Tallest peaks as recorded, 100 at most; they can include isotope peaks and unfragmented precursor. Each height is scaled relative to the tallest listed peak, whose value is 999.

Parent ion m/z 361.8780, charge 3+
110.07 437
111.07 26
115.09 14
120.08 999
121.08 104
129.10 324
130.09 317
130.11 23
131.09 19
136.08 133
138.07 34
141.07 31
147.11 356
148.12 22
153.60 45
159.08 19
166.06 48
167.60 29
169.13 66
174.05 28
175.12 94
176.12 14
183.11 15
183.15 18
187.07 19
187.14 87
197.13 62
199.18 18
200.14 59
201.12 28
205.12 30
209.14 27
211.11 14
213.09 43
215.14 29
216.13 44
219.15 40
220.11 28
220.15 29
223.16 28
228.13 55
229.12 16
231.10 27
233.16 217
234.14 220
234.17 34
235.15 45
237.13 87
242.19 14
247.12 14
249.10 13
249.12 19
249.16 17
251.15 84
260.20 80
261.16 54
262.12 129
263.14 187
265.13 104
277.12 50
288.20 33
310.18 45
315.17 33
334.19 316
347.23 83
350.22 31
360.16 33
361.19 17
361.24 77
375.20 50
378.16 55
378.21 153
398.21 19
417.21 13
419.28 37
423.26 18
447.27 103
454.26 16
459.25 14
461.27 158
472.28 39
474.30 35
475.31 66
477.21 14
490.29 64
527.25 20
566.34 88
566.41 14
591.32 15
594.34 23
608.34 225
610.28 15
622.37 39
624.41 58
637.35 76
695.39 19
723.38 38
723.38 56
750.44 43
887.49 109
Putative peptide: PVHLFETIK
Confidence in the match: high
Other contenders: n/a
Modified residues: none | Precursor error: -0.2 ppm | Matched intensity: 63% | Cleavages seen: 7 of 8 | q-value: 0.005 | Organism: Spodoptera frugiperda | Residues whose order the peaks leave open: P1-V2
Matched peaks:
  110.07 immonium H
  111.07 immonium H iso1
  120.08 immonium F
  121.08 immonium F iso1
  129.10 y1-18
  130.09 y1-17
  130.11 y1-18 iso1
  131.09 y1-17 iso1
  147.11 y1
  148.12 y1 iso1
  167.60 b3^2
  169.13 a2
  187.14 int(TI-28)
  197.13 b2
  213.09 int(ET-18)
  215.14 int(TI)
  223.16 int(HL-28)
  231.10 int(ET)
  233.16 int(LF-28)
  234.17 int(LF-28) iso1
  237.13 y4-17^2
  242.19 y2-18
  249.12 int(FE-28)
  251.15 int(HL)
  260.20 y2
  261.16 int(LF)
  277.12 int(FE)
  310.18 y5-18^2
  334.19 b3
  350.22 int(VHL)
  360.16 int(FET-18)
  378.16 int(FET)
  419.28 a4
  447.27 b4
  472.28 y4-18
  490.29 y4
  566.34 a5
  594.34 b5
  637.35 y5
  695.39 a6
  723.38 b6
  750.44 y6
  887.49 y7

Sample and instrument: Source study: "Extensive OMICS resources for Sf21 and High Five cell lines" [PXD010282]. Organisms in this study: Spodoptera frugiperda and Trichoplusia ni. Recorded for this sample: strain: Sf21; material: cells; extract: tryptic peptides, high pH reversed-phase prefractionated; method: MaxQuant Andromeda peak list, HCD FTMS. Protease used: trypsin. Charge deconvolution was applied to those fragments whose charge was readable.